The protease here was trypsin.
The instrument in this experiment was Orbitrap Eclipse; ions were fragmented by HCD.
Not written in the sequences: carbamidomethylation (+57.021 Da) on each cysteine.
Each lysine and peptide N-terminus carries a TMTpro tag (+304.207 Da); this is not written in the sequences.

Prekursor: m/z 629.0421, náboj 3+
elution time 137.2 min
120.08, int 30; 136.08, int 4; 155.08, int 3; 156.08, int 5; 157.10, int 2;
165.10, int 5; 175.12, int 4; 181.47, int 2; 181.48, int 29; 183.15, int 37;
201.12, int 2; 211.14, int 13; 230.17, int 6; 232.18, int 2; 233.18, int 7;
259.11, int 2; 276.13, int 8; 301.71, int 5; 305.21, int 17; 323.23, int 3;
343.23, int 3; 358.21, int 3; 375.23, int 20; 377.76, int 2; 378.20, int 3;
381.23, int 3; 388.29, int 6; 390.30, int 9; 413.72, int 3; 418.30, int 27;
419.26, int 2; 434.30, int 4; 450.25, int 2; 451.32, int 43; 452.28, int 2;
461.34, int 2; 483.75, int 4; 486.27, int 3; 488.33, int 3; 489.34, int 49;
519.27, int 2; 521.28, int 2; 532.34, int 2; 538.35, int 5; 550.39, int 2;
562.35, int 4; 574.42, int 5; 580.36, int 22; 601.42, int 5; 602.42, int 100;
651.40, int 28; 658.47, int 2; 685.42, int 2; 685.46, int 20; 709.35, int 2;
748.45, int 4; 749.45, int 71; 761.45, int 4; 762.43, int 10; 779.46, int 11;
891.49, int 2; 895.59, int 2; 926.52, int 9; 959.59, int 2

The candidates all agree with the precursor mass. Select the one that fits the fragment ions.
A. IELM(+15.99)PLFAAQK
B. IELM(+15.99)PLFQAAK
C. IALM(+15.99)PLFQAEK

Choose C, IALM(+15.99)PLFQAEK. Matches among the b and y ions: 2 for A, 2 for B and 10 for C.

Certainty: 99%
Peak annotations:
* 120.08 = imm(F)
* 183.15 = internal PL-28
* 211.14 = internal PL
* 276.13 = internal FQ
* 305.21 = tag ion
* 358.21 = internal PLF
* 381.23 = y4-18^2+
* 390.30 = a1
* 418.30 = b1
* 451.32 = y1
* 461.34 = a2
* 486.27 = internal PLFQ
* 489.34 = b2
* 562.35 = y2-18
* 574.42 = a3
* 580.36 = y2
* 602.42 = b3
* 651.40 = y3
* 685.46 = b4-64
* 749.45 = b4
* 761.45 = y4-18
* 762.43 = y4-17
* 779.46 = y4
* 895.59 = b6-64
* 926.52 = y5
* 959.59 = b6